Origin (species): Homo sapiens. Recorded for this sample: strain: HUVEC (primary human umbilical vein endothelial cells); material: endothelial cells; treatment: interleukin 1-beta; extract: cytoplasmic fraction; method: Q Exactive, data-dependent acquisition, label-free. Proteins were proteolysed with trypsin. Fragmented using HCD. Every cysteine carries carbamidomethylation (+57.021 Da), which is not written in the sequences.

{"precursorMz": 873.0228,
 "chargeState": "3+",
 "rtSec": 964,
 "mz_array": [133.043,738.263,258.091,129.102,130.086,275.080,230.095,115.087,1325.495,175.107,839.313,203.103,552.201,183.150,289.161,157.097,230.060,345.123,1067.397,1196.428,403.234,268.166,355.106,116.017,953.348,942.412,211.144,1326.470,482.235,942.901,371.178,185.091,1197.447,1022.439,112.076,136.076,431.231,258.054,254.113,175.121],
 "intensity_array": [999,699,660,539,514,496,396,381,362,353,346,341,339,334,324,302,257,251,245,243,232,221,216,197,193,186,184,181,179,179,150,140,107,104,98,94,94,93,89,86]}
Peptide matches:
1. TTCNPCPLGYKEENNTGECCGR - 0.99
Mods: only the fixed ones
Chemical formula: C102H161N33O40S4
Monoisotopic mass: 2616.0461 Da
Precursor mass error: +0.2 ppm
Organism: Homo sapiens
Precursor neutral mass: 2616.047 Da
Stretches of unproven order: C3-P5, P7-K11, G17-E18, C19-G21
Identified fragments: 133.043 -> Imm-C(cam), 136.076 -> Imm-Y, 175.107 -> a2, 175.121 -> y1, 185.091 -> b2-H2O, 203.103 -> b2, 268.166 -> int PLG, 345.123 -> b3-H2O, 371.178 -> int CPL, 431.231 -> int PLGY, 552.201 -> y4, 738.263 -> y6, 839.313 -> y7, 942.412 -> y16^2, 953.348 -> y8, 1022.439 -> y17^2, 1067.397 -> y9, 1196.428 -> y10, 1325.495 -> y11